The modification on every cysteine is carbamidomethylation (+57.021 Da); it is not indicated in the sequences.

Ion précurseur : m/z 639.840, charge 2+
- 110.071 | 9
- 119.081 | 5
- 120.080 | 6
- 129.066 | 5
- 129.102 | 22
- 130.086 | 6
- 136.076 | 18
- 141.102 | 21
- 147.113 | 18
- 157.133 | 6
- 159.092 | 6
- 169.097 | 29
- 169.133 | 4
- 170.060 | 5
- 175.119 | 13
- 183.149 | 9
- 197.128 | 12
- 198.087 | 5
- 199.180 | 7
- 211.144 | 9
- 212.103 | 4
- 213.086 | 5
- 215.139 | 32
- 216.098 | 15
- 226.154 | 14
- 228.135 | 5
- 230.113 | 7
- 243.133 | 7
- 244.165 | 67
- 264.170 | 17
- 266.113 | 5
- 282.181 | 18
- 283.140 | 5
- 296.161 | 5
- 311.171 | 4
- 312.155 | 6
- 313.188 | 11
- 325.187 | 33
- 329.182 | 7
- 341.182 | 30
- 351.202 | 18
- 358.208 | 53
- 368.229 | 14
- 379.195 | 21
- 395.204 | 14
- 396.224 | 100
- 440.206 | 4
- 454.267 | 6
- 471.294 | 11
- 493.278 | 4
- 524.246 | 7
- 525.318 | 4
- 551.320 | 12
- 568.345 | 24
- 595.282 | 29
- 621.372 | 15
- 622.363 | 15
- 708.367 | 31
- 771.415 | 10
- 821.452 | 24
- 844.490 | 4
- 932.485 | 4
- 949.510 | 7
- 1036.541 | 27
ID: EISQLIAEGYR
Conf.: near certain
Formula: C56H91N15O19 | Calculated monoisotopic mass: 1277.6616 Da | Backbone bonds with an ion: 8 of 10 | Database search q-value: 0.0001 | From protein: DNA repair protein SWI5 homolog (Swi5, Q8K3D3) | Location: 30-40 | Precursor neutral mass: 1277.665 Da
Peak identities:
mz,ion
136.076,imm Y
175.119,y1
215.139,a2
243.133,b2
311.171,internal-ISQ-H2O
312.155,b3-H2O
329.182,internal-ISQ
395.204,y3
524.246,y4
595.282,y5
708.367,y6
821.452,y7
932.485,y8-NH3
949.510,y8
1036.541,y9

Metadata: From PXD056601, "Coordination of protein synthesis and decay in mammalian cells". Derived from Mus musculus. The proteins had been digested by trypsin. MS2 spectra: HCD, acquired on Orbitrap Exploris 480.